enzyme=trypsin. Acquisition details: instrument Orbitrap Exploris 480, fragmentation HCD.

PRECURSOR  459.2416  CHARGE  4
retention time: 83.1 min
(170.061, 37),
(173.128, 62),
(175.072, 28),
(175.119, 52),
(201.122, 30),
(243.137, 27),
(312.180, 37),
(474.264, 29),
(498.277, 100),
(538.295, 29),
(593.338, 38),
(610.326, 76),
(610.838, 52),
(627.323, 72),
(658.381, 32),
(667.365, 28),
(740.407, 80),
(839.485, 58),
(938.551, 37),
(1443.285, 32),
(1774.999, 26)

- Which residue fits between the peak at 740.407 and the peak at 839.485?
  Here the gap is 99.078, a match for valine (V) with its residue mass of 99.068.

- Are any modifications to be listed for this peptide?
  None to report.

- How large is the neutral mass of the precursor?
  It comes to 1832.937 Da, via (m/z − 1.00728) × 4.

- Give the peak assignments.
  y1 +R at 175.119, y2 +H at 312.180, y4 +SV at 498.277, y5 +E at 627.323, y6 +L at 740.407, y7 +V at 839.485, y8 +V at 938.551, y9^2 +H at 538.295, y11^2 +GS at 610.326, int SL-28 at 173.128, int SL at 201.122

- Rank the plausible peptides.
  EGLDSLGSHVVLESVHR
Confidence in the match: 0.99

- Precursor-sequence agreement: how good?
  theoretical_mz=459.2418; error=-0.4 ppm.

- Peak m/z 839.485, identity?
  The peak at m/z 839.485 is y7: the last 7 residues (VLESVHR), charge 1+.

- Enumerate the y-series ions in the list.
  y1, y2, y4, y5, y6, y7, y8, y9 and y11.